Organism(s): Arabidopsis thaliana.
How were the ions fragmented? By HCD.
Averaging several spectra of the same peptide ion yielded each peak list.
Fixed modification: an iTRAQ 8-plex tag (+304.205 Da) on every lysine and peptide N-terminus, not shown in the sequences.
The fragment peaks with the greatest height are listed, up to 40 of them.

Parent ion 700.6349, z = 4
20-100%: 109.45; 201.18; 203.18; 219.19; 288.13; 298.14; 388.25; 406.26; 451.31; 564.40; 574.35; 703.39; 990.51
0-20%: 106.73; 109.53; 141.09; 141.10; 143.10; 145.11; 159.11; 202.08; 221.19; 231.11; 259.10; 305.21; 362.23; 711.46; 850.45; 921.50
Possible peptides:
- TPAEFASVGSNIFGTFGTFLK: strong
Modified residues: only the fixed ones; Formula: C117[13C]14H199N29[15N]2O36; Theoretical neutral mass: 2798.5104 Da; Bonds covered: 8 of 20; Source protein: Glutathione S-transferase DHAR1, mitochondrial (DHAR1, Q9FWR4); Position in protein: 91-111; Species: Arabidopsis thaliana
Peak annotations: 703.39: b4, 406.26: b1, 451.31: y1, 564.40: y2, 574.35: b3, 298.14: internal-PAE, 990.51: b7-H2O, 850.45: b5, 259.10: internal-GSN, 305.21: intact tag, 711.46: y3, 202.08: internal-SN, 921.50: b6